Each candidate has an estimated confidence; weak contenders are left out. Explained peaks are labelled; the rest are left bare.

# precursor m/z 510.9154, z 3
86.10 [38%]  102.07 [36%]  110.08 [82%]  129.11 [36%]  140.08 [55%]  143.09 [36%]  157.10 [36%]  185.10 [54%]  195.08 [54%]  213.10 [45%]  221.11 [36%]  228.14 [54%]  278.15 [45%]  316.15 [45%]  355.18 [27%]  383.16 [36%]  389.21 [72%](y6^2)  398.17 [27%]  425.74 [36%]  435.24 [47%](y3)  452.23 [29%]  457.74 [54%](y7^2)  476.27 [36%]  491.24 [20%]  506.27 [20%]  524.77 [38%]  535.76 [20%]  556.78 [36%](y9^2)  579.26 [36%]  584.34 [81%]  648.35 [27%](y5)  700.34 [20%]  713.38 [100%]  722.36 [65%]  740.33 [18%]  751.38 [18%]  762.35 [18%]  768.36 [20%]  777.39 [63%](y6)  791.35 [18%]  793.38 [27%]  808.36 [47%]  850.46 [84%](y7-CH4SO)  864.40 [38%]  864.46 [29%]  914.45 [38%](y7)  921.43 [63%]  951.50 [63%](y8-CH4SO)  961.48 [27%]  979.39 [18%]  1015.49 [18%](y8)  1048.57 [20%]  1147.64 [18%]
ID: ETSTPTHENVLM[+15.9949]R (high, 99%)
Modifications: oxidation on M12; Theoretical neutral mass: 1529.7144 Da; Precursor mass error: +6.5 ppm; Bond coverage: 6 of 12; Organism: Helicobacter pylori; Order not fixed by the main ion series: E1-T4, N9-V10, L11-R13

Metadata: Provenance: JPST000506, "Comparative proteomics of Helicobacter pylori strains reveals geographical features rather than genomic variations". Conditions of this sample: organism: Helicobacter pylori. Digestion: trypsin.